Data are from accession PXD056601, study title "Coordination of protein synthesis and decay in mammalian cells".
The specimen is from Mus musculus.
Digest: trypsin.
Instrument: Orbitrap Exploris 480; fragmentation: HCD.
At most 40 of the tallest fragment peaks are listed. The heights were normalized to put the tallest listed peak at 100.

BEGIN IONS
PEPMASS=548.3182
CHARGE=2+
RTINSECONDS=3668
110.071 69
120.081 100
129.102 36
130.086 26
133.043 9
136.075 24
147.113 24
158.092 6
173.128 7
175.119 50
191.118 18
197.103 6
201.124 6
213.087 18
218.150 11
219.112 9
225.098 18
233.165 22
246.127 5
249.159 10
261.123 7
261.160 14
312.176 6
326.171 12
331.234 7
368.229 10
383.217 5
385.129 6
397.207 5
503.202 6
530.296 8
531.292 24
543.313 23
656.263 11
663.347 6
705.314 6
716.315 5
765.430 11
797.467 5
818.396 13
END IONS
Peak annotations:
mz,ion
158.092,y1-NH3
175.119,y1
797.467,y7
Putative peptide: QAVQVLQPGR (weak)